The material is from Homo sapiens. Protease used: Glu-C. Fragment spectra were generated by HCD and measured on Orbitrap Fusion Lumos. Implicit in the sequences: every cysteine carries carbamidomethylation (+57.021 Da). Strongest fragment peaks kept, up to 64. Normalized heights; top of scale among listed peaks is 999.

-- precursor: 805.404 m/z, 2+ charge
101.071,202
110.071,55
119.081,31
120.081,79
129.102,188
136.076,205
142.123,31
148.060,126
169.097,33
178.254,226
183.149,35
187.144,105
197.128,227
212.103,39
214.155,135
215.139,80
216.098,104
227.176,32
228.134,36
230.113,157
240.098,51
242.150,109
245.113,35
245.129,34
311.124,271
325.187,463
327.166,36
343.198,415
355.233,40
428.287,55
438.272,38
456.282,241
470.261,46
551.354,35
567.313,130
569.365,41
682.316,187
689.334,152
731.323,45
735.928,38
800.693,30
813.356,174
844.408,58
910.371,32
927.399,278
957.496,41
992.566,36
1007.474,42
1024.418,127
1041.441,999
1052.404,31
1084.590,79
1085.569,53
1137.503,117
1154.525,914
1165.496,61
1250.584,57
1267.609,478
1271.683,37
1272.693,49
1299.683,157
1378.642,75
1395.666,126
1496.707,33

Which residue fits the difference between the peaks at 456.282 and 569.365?
The spacing comes out at 113.083. That corresponds to leucine or isoleucine (L/I), residue mass 113.084.

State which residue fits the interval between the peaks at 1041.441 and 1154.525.
For a gap of 113.084, the match is leucine or isoleucine (L/I), with residue mass 113.084.

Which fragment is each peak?
1041.441 = y8, 1154.525 = y9, 1267.609 = y10, 325.187 = b3-H2O, 343.198 = b3, 927.399 = y7, 311.124 = y2, 456.282 = b4, 197.128 = b2-H2O, 136.076 = immonium Y, 101.071 = immonium Q, 682.316 = y5, 813.356 = y6, 1299.683 = b11, 230.113 = internal-TQ, 689.334 = y11-H2O(2+), 214.155 = internal-QL-CO, 1024.418 = y8-NH3, 1395.666 = y11, 148.060 = y1, 1137.503 = y9-NH3, 242.150 = internal-QL, 187.144 = a2, 216.098 = internal-SQ, 215.139 = b2, 1084.590 = b9, 1378.642 = y11-NH3, 1250.584 = y10-NH3, 428.287 = a4, 1272.693 = a11+i, 569.365 = b5, 355.233 = internal-QLL, 212.103 = internal-TQ-H2O, 438.272 = b4-H2O, 1271.683 = a11, 228.134 = internal-LN, 551.354 = b5-H2O, 1496.707 = y12, 910.371 = y7-NH3, 227.176 = internal-LL

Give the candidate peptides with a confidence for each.
LTQLLNNMRSQYE [confident, 99%]

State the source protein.
Keratin, type I cytoskeletal 10 (KRT10, P13645), residues 314 to 326.

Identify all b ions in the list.
b2, b3, b4, b5, b9 and b11.